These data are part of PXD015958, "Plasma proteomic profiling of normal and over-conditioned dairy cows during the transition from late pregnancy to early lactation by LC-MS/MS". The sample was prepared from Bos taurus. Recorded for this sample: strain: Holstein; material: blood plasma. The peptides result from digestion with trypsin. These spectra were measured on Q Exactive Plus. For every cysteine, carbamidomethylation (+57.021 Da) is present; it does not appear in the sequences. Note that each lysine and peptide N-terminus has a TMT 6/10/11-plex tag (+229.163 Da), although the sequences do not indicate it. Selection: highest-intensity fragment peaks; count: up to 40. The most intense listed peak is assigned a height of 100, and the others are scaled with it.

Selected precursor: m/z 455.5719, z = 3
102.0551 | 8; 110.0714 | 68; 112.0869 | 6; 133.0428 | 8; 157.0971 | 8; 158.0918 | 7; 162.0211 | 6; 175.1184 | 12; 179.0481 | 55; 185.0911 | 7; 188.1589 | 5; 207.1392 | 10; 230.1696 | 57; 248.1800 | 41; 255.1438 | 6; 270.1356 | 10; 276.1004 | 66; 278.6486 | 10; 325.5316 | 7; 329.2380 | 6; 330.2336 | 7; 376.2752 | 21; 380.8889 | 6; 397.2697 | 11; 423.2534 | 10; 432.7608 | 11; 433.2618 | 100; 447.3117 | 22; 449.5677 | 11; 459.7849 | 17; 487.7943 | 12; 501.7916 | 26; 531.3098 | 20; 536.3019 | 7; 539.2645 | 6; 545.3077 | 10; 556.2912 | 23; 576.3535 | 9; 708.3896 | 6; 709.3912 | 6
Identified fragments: {"110.07": "imm. H", "133.04": "imm. C(cam)", "157.10": "int(SP-CO)", "179.05": "y1", "185.09": "int(SP)", "230.17": "tag ion", "276.10": "y2", "433.26": "b3++", "449.57": "parent-H2O+++", "501.79": "b4++", "536.30": "b5-H2O++", "545.31": "b5++"}
Assignment: YKDHSPC
Conf.: highly likely
Modified residues: only the fixed ones; Elemental formula: C54[13C]8H95N13[15N]2O17S; Calculated mass: 1363.6960 Da; Bond coverage: 4 of 6; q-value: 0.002; Source protein: Alpha-2-macroglobulin (A2M, Q7SIH1); Protein positions: 425-431; Taxon: Bos taurus; Precursor neutral mass: 1363.694 Da; Order not shown by the fragments: Y1-D3